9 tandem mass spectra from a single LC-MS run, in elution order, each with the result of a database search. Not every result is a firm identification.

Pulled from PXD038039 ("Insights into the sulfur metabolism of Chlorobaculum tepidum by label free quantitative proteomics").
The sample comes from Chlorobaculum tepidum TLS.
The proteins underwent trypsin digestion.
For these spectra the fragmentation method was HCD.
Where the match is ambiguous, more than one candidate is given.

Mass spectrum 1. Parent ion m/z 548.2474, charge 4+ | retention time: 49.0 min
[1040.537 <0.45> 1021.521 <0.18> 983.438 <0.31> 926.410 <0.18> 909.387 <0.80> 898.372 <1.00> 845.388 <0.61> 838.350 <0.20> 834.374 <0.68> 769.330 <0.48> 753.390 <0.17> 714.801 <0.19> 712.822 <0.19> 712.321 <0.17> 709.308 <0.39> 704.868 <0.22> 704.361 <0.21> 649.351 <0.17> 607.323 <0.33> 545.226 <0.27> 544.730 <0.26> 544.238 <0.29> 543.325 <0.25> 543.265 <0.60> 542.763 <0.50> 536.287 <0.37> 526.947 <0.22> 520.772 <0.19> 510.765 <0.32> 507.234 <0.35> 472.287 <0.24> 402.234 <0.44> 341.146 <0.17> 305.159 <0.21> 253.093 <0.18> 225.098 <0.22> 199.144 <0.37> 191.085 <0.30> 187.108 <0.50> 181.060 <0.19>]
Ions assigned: {"536.287": "y4", "607.323": "y5", "542.763": "y9^2", "712.321": "y12^2", "472.287": "y4-CH4SO", "543.325": "y5-CH4SO", "510.765": "y9-CH4SO^2", "225.098": "b2-H2O", "544.238": "b10-H2O^2", "544.730": "b10-NH3^2", "714.801": "b13-NH3^2", "543.265": "y9^2 isotope", "545.226": "b10-NH3^2 isotope", "712.822": "y12^2 isotope"}
First choice: QNETGHVSHDPENHALM(ox)TR isolated at M+1, unlikely, 25% / QN(deam)ETGHVSHDPENHALM(ox)TR, unlikely, 15%

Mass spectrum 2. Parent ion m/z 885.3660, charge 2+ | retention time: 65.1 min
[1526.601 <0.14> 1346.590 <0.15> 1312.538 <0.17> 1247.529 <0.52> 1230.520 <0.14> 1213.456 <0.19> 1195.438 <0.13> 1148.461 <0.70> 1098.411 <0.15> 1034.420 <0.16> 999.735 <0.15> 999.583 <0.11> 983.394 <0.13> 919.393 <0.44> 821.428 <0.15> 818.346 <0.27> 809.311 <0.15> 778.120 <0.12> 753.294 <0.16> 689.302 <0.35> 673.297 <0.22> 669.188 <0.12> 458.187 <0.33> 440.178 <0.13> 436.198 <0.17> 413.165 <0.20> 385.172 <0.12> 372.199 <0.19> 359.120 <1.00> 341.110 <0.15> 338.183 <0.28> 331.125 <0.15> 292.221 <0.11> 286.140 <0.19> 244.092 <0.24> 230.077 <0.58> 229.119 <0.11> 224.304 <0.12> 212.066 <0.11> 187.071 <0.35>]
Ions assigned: {"436.198": "y3", "753.294": "y6", "983.394": "y8", "1098.411": "y9", "230.077": "b3", "359.120": "b4", "458.187": "b5", "372.199": "y3-CH4SO", "689.302": "y6-CH4SO", "919.393": "y8-CH4SO", "1034.420": "y9-CH4SO", "1148.461": "y10-CH4SO", "1195.438": "y10-NH3", "1247.529": "y11-CH4SO", "818.346": "y15-H2O^2", "212.066": "b3-H2O", "341.110": "b4-H2O", "440.178": "b5-H2O", "331.125": "a4", "244.092": "internal-GGE", "286.140": "internal-GEV"}
First choice: DGGEVVNDTEGMENM(ox)R isolated at M+1, likely, 75% / DGGEVVN(deam)DTEGMENM(ox)R, unlikely, 10%
The extra dalton could be deamidation or an isotope peak.
Protein: NADPH-dependent FMN reductase-like domain-containing protein (CT1300, Q8KCW0)

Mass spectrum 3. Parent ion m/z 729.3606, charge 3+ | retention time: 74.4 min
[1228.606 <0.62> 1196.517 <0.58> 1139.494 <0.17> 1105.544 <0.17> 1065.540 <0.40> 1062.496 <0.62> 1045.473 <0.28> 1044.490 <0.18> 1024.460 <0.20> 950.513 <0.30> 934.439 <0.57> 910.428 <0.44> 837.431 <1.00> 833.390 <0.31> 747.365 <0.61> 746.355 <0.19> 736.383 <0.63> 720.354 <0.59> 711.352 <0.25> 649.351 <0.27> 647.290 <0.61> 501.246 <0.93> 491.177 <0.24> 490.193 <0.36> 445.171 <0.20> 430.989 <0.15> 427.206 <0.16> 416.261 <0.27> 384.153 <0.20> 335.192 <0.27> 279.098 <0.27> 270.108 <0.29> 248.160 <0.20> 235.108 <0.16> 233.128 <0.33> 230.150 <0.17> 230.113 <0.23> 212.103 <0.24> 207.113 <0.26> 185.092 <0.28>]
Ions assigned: {"427.206": "y3", "746.355": "y6", "833.390": "y7", "934.439": "y8", "1062.496": "y9", "235.108": "b2", "720.354": "b13^2", "1044.490": "y9-H2O", "1045.473": "y9-NH3", "711.352": "b13-H2O^2", "207.113": "a2", "747.365": "y6 isotope"}
First choice: YATKPYANTIQTSGYVHDR isolated at M+1, likely, 70% / YATKPYAN(deam)TIQTSGYVHDR, unlikely, 15%
The extra dalton could be deamidation or an isotope peak.
Protein: AslB/AtsB family protein (CT0792, Q8KE97)

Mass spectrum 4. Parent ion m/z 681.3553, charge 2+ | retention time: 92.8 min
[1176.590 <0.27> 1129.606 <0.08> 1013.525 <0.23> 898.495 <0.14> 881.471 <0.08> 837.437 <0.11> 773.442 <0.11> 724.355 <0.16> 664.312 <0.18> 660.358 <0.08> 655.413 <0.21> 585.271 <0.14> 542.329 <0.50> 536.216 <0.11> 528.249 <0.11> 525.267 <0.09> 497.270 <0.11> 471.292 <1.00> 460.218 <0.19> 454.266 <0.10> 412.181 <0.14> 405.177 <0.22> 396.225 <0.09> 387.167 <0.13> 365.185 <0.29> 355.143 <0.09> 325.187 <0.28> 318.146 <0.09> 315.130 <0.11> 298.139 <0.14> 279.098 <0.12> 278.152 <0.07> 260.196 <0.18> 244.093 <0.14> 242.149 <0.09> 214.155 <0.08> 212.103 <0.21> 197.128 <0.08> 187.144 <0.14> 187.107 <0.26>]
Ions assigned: {"260.196": "y2", "724.355": "y6", "837.437": "y7", "298.139": "b3", "412.181": "b4", "525.267": "b5", "660.358": "y6-CH4SO", "773.442": "y7-CH4SO", "1129.606": "y10-CH4SO", "1176.590": "y10-NH3", "497.270": "a5"}
First choice: PAENLITM(ox)TDIK, likely, 80%

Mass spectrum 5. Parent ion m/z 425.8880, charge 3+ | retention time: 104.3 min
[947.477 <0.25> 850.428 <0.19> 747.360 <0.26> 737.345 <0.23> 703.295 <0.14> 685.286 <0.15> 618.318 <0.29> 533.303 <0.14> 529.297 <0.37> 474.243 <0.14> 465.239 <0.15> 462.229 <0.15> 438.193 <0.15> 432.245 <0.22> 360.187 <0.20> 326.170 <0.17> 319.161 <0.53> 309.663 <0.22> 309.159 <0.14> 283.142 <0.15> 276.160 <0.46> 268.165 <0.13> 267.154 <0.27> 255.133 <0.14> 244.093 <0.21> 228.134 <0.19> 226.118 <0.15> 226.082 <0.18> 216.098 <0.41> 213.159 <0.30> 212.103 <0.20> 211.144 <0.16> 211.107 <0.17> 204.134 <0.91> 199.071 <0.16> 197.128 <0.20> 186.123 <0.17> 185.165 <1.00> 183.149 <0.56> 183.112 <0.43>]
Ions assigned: {"204.134": "y2", "319.161": "y3", "432.245": "y4", "529.297": "y5", "186.123": "y2-H2O", "197.128": "b2-CH4SO", "326.170": "internal-DPI"}
First choice: M(ox)LNVVGDPIDGK isolated at M+2, probable, 90%
Monoisotopic mass: 1272.6384 Da
Cleavages seen: 4 of 11
Protein: ATP synthase subunit beta 2 (atpD2, Q8KAC9)
Order not shown by the fragments: M1-D7, G11-K12

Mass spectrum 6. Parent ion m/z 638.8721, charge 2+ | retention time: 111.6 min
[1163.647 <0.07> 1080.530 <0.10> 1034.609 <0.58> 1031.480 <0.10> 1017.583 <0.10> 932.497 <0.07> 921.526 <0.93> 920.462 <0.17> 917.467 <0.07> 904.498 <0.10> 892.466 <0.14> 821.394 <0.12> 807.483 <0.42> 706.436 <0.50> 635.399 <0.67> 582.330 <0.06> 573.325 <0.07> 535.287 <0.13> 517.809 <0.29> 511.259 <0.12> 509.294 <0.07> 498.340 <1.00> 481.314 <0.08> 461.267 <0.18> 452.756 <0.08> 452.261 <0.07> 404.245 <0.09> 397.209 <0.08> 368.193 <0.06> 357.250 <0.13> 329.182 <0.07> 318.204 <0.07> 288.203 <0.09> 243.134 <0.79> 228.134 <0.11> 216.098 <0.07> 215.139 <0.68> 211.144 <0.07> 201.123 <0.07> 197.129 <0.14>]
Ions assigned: {"288.203": "y2", "498.340": "y4", "635.399": "y5", "318.204": "y5^2", "706.436": "y6", "807.483": "y7", "404.245": "y7^2", "921.526": "y8", "461.267": "y8^2", "1034.609": "y9", "517.809": "y9^2", "1163.647": "y10", "582.330": "y10^2", "243.134": "b2", "481.314": "y4-NH3", "904.498": "y8-NH3", "452.261": "y8-H2O^2", "452.756": "y8-NH3^2", "1017.583": "y9-NH3", "509.294": "y9-NH3^2", "573.325": "y10-H2O^2", "215.139": "a2", "211.144": "internal-PI", "216.098": "internal-NT", "228.134": "internal-IN", "329.182": "internal-INT"}
First choice: LEINTAHPIIR, confident, 99%
Monoisotopic mass: 1275.7299 Da
Precursor error: -0.2 ppm
Cleavages seen: 8 of 10
Protein: Chaperone protein HtpG (htpG, Q8KE61)
Order not shown by the fragments: P8-I9, I10-R11

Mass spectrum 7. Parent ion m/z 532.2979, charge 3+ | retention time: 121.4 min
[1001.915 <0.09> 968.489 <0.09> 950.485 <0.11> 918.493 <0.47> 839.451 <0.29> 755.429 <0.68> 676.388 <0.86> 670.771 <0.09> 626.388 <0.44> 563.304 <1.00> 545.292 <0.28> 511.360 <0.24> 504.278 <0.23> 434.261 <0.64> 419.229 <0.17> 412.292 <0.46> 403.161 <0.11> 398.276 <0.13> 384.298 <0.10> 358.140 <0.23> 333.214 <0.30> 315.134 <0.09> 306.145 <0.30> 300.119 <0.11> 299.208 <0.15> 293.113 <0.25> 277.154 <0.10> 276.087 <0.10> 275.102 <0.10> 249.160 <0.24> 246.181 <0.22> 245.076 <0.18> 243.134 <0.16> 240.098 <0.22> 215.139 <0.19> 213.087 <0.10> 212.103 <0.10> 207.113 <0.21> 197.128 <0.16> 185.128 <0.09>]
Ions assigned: {"246.181": "y2", "333.214": "y3", "434.261": "y4", "563.304": "y5", "676.388": "y6", "839.451": "y7", "968.489": "y8", "299.208": "b3", "412.292": "b4", "511.360": "b5", "626.388": "b6", "755.429": "b7", "918.493": "b8", "545.292": "y5-H2O", "950.485": "y8-H2O", "384.298": "a4", "215.139": "internal-LE-CO", "243.134": "internal-LE", "245.076": "internal-DE", "249.160": "internal-YL-CO", "275.102": "internal-EY-H2O", "277.154": "internal-YL", "293.113": "internal-EY"}
First choice: KGIIVDEYLETSVK isolated at M+1, confident, 99%
Monoisotopic mass: 1592.8661 Da
Cleavages seen: 10 of 13
Protein: Dihydrolipoamide dehydrogenase (lpd-2, Q8KB36)
Order not shown by the fragments: K1-I3, V13-K14

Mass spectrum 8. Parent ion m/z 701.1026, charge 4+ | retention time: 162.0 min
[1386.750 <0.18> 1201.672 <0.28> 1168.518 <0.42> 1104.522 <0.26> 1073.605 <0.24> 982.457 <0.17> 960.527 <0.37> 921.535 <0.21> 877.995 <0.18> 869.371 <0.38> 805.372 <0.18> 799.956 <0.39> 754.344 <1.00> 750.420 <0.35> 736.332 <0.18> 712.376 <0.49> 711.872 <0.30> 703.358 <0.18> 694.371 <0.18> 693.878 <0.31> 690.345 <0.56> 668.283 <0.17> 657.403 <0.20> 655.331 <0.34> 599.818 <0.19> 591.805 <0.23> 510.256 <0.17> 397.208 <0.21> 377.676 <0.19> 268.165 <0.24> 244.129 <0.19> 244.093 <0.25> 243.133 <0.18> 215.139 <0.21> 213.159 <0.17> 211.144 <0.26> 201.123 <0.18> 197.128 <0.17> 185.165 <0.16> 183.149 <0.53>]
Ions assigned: {"510.256": "y4", "754.344": "y6", "377.676": "y6^2", "869.371": "y7", "982.457": "y8", "1168.518": "y10", "712.376": "b6", "655.331": "b12^2", "711.872": "b13^2", "690.345": "y6-CH4SO", "736.332": "y6-H2O", "805.372": "y7-CH4SO", "1104.522": "y10-CH4SO", "694.371": "b6-H2O", "703.358": "b13-NH3^2", "268.165": "internal-PIG", "397.208": "internal-PIGE"}
First choice: EKHLGFPASVDQLPIGEIDPM(ox)FSEK isolated at M+1, probable, 90%
Monoisotopic mass: 2799.3789 Da
Cleavages seen: 8 of 24
Protein: Ribosomal RNA small subunit methyltransferase G (rsmG, Q8KAK0)
Order not shown by the fragments: E1-F6, P7-Q12, P14-I15, G16-E17, P20-M21, F22-K25

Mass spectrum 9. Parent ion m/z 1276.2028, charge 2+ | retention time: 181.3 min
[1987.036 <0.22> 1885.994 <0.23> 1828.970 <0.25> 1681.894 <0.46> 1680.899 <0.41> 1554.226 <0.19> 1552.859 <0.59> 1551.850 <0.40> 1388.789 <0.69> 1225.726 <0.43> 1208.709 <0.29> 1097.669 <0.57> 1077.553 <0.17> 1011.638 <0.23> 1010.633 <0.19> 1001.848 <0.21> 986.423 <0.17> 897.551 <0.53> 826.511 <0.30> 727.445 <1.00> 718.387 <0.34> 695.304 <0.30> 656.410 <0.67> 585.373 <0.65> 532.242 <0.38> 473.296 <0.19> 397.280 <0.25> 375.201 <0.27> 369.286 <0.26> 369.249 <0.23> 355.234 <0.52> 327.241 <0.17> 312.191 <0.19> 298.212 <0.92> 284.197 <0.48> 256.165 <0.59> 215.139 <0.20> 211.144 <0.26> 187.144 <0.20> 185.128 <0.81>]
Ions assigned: {"585.373": "y5", "656.410": "y6", "727.445": "y7", "826.511": "y8", "897.551": "y9", "1010.633": "y10", "1097.669": "y11", "1225.726": "y12", "1388.789": "y13", "1551.850": "y14", "1680.899": "y15", "185.128": "b2", "298.212": "b3", "397.280": "b4", "1208.709": "y12-NH3", "369.286": "a4", "284.197": "internal-ALV", "355.234": "internal-ALVA", "532.242": "internal-PTGFE", "695.304": "internal-PTGFEY", "1011.638": "y10 isotope", "1552.859": "y14 isotope", "1681.894": "y15 isotope"}
First choice: LALVAPTGFEYYQSIAVAAPSLLR isolated at M+1, confident, 99%
Monoisotopic mass: 2549.3894 Da
Cleavages seen: 14 of 23
Protein: Release factor glutamine methyltransferase (prmC, Q8KCD5)
Order not shown by the fragments: L1-A2, A5-F9, P20-R24